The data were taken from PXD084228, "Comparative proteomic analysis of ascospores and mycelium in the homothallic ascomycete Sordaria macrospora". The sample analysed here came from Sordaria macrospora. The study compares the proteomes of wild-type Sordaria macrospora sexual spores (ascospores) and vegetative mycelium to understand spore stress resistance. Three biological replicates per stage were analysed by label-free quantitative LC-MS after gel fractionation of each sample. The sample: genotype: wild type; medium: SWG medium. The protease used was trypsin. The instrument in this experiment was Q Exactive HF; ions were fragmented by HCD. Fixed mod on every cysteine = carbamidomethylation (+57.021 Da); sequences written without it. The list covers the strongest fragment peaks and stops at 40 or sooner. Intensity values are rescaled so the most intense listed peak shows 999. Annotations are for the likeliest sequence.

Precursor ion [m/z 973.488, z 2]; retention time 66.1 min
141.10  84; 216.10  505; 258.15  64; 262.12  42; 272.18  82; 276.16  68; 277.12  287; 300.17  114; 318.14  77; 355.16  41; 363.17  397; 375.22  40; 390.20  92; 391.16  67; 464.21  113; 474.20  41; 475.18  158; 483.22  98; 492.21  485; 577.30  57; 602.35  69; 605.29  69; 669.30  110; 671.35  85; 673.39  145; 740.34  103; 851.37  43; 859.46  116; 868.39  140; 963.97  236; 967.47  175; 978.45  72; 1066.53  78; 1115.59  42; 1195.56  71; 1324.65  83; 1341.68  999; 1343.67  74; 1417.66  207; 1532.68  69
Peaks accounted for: 276.16 y(2) +EK, 375.22 y(3) +V, 602.35 y(5) +QV, 673.39 y(6) +A, 859.46 y(7) +W, 1115.59 y(9) +QQ, 1341.68 y(11) +PE, 671.35 y(11)^2+, 216.10 b(2) +TN, 363.17 b(3) +F, 492.21 b(4) +E, 605.29 b(5) +I, 258.15 y(2)-H2O, 1324.65 y(11)-NH3, 474.20 b(4)-H2O, 475.18 b(4)-NH3, 464.21 a(4), 577.30 a(5), 262.12 int. NF, 277.12 int. FE, 355.16 int. PEQ, 390.20 int. FEI, 391.16 int. NFE, 483.22 int. PEQQ, 669.30 int. PEQQW, 740.34 int. PEQQWA
ID: TNFEIPEQQWAQVVEK
Match confidence: 0.99
Modifications: none; Chemical formula: C88H132N22O28; Calculated mass: 1944.9581 Da; Explained intensity: 74%; Backbone bonds with an ion: 10 of 15; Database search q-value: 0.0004; Source protein: alcohol dehydrogenase (SMACR_02442, A0A8S8ZTK0); Taxon: Sordaria macrospora; Measured neutral mass: 1944.961 Da